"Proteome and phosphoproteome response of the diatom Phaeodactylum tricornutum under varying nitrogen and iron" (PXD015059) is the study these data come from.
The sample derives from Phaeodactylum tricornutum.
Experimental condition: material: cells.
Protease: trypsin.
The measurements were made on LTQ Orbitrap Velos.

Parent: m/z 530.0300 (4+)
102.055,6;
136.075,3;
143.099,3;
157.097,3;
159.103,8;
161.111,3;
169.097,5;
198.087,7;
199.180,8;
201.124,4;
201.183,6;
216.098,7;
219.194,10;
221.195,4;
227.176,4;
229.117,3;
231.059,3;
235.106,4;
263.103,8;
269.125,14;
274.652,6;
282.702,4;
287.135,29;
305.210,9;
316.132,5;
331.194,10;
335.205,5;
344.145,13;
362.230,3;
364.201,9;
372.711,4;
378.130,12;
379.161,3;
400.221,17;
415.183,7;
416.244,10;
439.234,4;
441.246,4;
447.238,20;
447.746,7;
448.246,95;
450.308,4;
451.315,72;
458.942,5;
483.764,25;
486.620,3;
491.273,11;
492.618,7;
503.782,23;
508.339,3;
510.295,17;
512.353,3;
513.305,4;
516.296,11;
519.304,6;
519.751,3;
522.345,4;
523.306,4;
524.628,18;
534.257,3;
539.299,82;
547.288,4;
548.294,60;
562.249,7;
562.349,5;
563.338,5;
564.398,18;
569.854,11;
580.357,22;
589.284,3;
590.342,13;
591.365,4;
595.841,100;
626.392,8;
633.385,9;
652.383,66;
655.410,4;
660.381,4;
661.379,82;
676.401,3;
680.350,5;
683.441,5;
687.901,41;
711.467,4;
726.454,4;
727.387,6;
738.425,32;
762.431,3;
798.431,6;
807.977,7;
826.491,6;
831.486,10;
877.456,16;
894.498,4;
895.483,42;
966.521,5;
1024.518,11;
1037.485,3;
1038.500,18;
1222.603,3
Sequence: [+304.2054]-GEGLFDDLAPAM[+15.9949]EK[+304.2054]
Match confidence: very strong
Modifications: an iTRAQ 8-plex tag on the N-terminus, oxidation on M12 and an iTRAQ 8-plex tag on K14
Elemental formula: C79[13C]14H149N21[15N]2O30S
Calculated mass: 2116.0972 Da
Mass error: -3.0 ppm
Bonds covered: 11 of 13
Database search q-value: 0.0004
From protein: Uncharacterized protein (PHATRDRAFT_47811, B7G500)
Organism: Phaeodactylum tricornutum
Peak assignments: 451.315 -> y1 | 580.357 -> y2 | 727.387 -> y3 | 364.201 -> y3²⁺ | 798.431 -> y4 | 895.483 -> y5 | 448.246 -> y5²⁺ | 966.521 -> y6 | 483.764 -> y6²⁺ | 362.230 -> b1 | 491.273 -> b2 | 548.294 -> b3 | 661.379 -> b4 | 1038.500 -> b7 | 1222.603 -> b9 | 562.349 -> y2-H2O | 563.338 -> y2-NH3 | 831.486 -> y5-CH4SO | 416.244 -> y5-CH4SO²⁺ | 439.234 -> y5-H2O²⁺ | 633.385 -> a4 | 316.132 -> internal PAM[+15.9949] | 344.145 -> internal DDL | 378.130 -> internal FDD | 415.183 -> internal DDLA | 102.055 -> immonium E | 305.210 -> cleaved tag